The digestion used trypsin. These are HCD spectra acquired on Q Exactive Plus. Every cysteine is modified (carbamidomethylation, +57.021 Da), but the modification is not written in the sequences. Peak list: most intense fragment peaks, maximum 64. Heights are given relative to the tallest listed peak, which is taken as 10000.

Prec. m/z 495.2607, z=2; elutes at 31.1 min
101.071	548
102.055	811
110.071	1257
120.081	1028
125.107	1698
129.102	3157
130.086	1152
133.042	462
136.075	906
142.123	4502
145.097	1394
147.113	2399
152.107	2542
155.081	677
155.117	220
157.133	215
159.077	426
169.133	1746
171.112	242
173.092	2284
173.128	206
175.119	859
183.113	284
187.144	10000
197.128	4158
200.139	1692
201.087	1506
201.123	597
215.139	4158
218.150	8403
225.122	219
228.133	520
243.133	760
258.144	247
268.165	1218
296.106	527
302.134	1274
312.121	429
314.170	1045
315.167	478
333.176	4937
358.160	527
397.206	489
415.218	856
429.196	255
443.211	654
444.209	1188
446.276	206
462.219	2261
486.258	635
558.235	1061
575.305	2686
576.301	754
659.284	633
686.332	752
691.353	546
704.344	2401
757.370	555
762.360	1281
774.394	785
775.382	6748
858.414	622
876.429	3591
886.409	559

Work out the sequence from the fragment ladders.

In neutral form, the 2+ precursor at m/z 495.2607 has a mass of 988.507 Da.

Starting from water plus a proton (19.018), the y series reads from the C-terminus:
y1 147.113: +128.095 = K
y2 218.150: +71.037 = A
y3 333.176: +115.026 = tentatively D
y4 462.219: +129.043 = E
y5 575.305: +113.086 = L/I
y6 704.344: +129.039 = E
y7 775.382: +71.038 = A
y8 876.429: +101.047 = T
From the last y ion up to MH+: 113.09 = L/I

b series | from N-terminus | start H+ (1.007):
b2 215.139: +214.132 = a gap consistent with L/I + T
b4 415.218: +200.079 = a gap consistent with A + E

From these steps alone: LTAELE[115.026]AK. Any L could be I.

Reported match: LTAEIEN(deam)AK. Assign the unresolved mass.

115.026 Da is N(deam), whose residues add up to 115.027.
Its calculated mass is 988.508 Da, and the precursor gives 988.507.

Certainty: 99%
Assigned peaks:
a2	187.144
y2	218.150
y7	775.382
y3	333.176
b2-H2O	197.128
b2	215.139
y8	876.429
y1-H2O	129.102
y5	575.305
y6	704.344
y1	147.113
TA internal	173.092
y4	462.219
y2-H2O	200.139
AE internal	201.087
TA-CO internal	145.097
TAE internal	302.134
b3-H2O	268.165
y4-H2O	444.209
y1-NH3	130.086
AEI internal	314.170
b4	415.218
Imm-E	102.055
EI internal	243.133
y6-H2O	686.332
TA-H2O internal	155.081
AEIE internal	443.211
precursor-H2O++	486.258
y8-H2O	858.414
y2-NH3	201.123
y7-H2O	757.370
IEN(deam) internal	358.160
b4-H2O	397.206
y3-H2O	315.167
IEN(deam)A internal	429.196
EI-H2O internal	225.122